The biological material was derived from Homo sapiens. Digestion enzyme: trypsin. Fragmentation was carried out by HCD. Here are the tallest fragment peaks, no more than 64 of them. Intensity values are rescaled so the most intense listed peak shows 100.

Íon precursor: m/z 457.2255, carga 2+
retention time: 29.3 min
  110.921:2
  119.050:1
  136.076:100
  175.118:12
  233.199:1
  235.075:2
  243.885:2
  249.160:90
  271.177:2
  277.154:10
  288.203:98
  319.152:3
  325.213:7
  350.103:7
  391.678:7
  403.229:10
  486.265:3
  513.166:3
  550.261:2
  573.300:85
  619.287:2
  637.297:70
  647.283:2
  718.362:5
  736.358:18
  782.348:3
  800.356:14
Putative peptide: LYSM[+15.9949]DLR
Confidence: confident, 99%
Precursor error: -1.2 ppm
Intensity explained: 96%
Bonds covered: 6 of 6
Source protein: Chromobox protein homolog 7 (CBX7, O95931)
Residues: 84-90
Organism: Homo sapiens
Observed mass: 912.436 Da
Stretches of unproven order: none
Annotation: 136.076 (immonium Y), 175.118 (y1), 235.075 (internal-SM[+15.9949]), 249.160 (a2), 271.177 (y2-NH3), 277.154 (b2), 288.203 (y2), 319.152 (y5 2+), 350.103 (internal-SM[+15.9949]D), 391.678 (y6-H2O 2+), 403.229 (y3), 486.265 (y4-CH4SO), 513.166 (internal-YSM[+15.9949]D), 550.261 (y4), 573.300 (y5-CH4SO), 619.287 (y5-H2O), 637.297 (y5), 736.358 (y6-CH4SO), 782.348 (y6-H2O), 800.356 (y6)